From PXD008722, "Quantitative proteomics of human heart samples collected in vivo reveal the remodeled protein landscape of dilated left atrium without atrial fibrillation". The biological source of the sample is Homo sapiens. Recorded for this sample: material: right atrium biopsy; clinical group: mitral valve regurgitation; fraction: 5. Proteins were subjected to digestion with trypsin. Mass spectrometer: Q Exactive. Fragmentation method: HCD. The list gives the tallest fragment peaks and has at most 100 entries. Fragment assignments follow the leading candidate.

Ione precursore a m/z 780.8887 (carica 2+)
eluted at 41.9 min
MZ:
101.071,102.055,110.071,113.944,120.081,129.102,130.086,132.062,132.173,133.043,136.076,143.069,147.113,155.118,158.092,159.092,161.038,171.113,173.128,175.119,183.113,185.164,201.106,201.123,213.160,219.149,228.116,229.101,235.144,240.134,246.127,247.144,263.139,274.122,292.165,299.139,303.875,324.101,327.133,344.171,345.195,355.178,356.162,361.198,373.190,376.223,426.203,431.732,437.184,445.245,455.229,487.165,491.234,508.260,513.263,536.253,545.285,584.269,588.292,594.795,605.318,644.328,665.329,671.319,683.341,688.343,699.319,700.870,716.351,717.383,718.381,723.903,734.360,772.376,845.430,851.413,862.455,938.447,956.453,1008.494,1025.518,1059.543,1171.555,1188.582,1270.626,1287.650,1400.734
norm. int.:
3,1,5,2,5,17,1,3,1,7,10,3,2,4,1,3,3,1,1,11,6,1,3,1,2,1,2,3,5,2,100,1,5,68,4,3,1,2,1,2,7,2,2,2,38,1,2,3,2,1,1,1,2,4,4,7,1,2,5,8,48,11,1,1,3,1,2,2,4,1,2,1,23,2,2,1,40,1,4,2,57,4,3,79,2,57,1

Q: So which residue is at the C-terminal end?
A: Arginine (R)

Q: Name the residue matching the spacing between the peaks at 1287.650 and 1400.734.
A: The residue mass of leucine or isoleucine (L/I) is 113.084, which matches the gap of 113.084.

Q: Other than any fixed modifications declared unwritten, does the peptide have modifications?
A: Yes. The peptide carries the following: carbamidomethylation on C1.

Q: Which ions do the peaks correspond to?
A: y1 +R (175.12), y2 +W (361.20), y4 +PF (605.32), y5 +E (734.36), y6 +K (862.46), y6²⁺ (431.73), y7 +Y (1025.52), y7²⁺ (513.26), y8 +Y (1188.58), y8²⁺ (594.80), y9 +V (1287.65), y9²⁺ (644.33), y10 +I (1400.73), y10²⁺ (700.87), b2 +C[Carbamidomethyl]I (274.12), b3 +V (373.19), b4 +Y (536.25), b5 +Y (699.32), b7 +KE (956.45), y1-NH3 (158.09), y2-NH3 (344.17), y3-NH3 (491.23), y4-NH3 (588.29), y5-H2O (716.35), y6-NH3 (845.43), y7-NH3 (1008.49), y8-NH3 (1171.56), y9-NH3 (1270.63), b3-H2O (355.18), b7-H2O (938.45), a1 (133.04), a2 (246.13), a3 (345.20), a4 (508.26), a5 (671.32), parent-NH3²⁺ (772.38), int IV-CO (185.16), int IV (213.16), int VY-CO (235.14), int VY (263.14), int YK (292.17), int YY-CO (299.14), int YY (327.13), int IVY (376.22), int VYY (426.20), int YYK (455.23), int YYKE (584.27), immonium E (102.06), immonium F (120.08), immonium Y (136.08), immonium W (159.09)

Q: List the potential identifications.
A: C[Carbamidomethyl]IVYYKEPFWR
Estimated probability: 99%

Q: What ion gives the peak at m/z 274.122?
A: Assignment for m/z 274.122: b2, i.e. the first 2 residues (CI), charge 1+.

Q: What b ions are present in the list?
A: b2, b3, b4, b5 and b7.